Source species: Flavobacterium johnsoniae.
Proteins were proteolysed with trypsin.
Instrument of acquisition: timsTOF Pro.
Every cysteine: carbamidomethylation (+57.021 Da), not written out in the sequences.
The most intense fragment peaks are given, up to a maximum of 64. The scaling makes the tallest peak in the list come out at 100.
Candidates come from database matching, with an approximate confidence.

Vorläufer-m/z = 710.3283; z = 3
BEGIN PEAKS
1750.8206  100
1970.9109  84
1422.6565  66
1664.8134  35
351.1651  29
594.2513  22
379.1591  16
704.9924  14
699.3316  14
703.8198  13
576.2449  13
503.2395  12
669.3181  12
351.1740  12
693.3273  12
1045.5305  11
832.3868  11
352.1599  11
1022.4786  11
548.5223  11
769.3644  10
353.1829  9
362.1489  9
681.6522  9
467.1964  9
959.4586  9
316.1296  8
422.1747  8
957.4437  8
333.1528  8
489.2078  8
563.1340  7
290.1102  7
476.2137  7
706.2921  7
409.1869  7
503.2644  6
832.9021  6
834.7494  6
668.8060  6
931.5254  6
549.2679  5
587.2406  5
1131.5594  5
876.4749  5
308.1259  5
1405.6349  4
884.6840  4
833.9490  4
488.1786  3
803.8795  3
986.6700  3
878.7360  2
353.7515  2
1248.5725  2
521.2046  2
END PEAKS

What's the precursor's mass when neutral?
2127.963 Da [(m/z − 1.00728) × 3].

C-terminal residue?
That is arginine (R).

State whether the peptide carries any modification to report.
None.

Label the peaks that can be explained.
476.2137 y(4)
706.2921 y(6)
1248.5725 y(11)
1422.6565 y(13)
803.8795 y(15)^2+
832.3868 y(16)^2+
1750.8206 y(17)
957.4437 y(18)^2+
1970.9109 y(19)
379.1591 b(4)
594.2513 b(7)
587.2406 y(5)-H2O
409.1869 y(7)-NH3^2+
1405.6349 y(13)-NH3
576.2449 b(7)-H2O
703.8198 b(15)-NH3^2+
351.1651 a(4)
308.1259 int GYS

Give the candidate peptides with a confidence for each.
- SAGYSGAISSSNVNKTEGDER (0.99)